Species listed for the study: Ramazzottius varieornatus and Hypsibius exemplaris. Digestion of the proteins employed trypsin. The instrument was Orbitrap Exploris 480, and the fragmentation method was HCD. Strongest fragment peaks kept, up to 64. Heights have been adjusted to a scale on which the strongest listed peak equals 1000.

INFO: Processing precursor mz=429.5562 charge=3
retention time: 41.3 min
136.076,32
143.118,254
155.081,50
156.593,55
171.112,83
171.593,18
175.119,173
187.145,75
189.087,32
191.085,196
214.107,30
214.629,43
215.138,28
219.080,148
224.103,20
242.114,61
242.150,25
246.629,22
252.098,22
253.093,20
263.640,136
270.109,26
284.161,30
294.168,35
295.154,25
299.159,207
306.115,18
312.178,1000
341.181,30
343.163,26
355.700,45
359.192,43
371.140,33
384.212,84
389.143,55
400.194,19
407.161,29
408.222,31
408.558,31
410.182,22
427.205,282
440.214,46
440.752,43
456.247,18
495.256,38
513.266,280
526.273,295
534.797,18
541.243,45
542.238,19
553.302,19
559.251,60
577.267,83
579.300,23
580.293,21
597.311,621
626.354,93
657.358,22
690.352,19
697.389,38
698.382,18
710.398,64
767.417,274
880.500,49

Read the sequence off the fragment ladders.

The precursor sits at m/z 429.5562 with charge 3+, so the neutral mass is 1285.647 Da.

y series (read from the C-terminus; start 19.018, water plus a proton):
y1 175.119: +156.101 = R
y2 312.178: +137.059 = H
y3 427.205: +115.027 = D
y4 526.273: +99.068 = V
y5 597.311: +71.038 = A
y6 710.398: +113.087 = L/I
y7 767.417: +57.019 = G
y8 880.500: +113.083 = L/I
The gap from the last y ion to the whole peptide (MH+) is 406.15, which corresponds to a gap of unknown composition

Series: b; read from: N-terminus; start: a proton (1.007):
b2 219.080: +218.073 = a gap (could be A + M(+15.99), or M + S, in either order)
b3 306.115: +87.035 = S
b4 407.161: +101.046 = T
b6 577.267: +170.106 = a gap (could be A + V, or G + L/I, in either order)
b7 690.352: +113.085 = L/I

The steps fix [218.073 Da]STLGLAVDHR, where a mass stands for residues that they leave open. Leu and Ile weigh the same, so both are written L.

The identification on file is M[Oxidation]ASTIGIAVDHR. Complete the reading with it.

Gap 218.073 -> M[Oxidation]A (218.073)
Whole peptide: calculated 1285.645 Da, measured 1285.647.

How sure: 99%
Fragment matches: [(143.118, "int IG-CO"), (155.081, "b2-CH4SO"), (156.593, "y2^2+"), (171.112, "int IG"), (175.119, "y1"), (187.145, "int TI-CO"), (189.087, "int ST"), (191.085, "a2"), (214.107, "y3^2+"), (215.138, "int TI"), (219.080, "b2"), (242.114, "b3-CH4SO"), (242.150, "int GIA"), (253.093, "int DH"), (263.640, "y4^2+"), (294.168, "y2-H2O"), (295.154, "y2-NH3"), (299.159, "y5^2+"), (306.115, "b3"), (312.178, "y2"), (343.163, "b4-CH4SO"), (355.700, "y6^2+"), (359.192, "int STIG"), (384.212, "y7^2+"), (407.161, "b4"), (408.222, "p-CH4SO^3+"), (408.558, "p-CH4SO^3+ M+1"), (410.182, "y3-NH3"), (427.205, "y3"), (440.752, "y8^2+"), (456.247, "b5-CH4SO"), (513.266, "b6-CH4SO"), (526.273, "y4"), (534.797, "y10^2+"), (559.251, "b6-H2O"), (577.267, "b6"), (579.300, "y5-H2O"), (597.311, "y5"), (626.354, "b7-CH4SO"), (690.352, "b7"), (697.389, "b8-CH4SO"), (710.398, "y6"), (767.417, "y7"), (880.500, "y8")]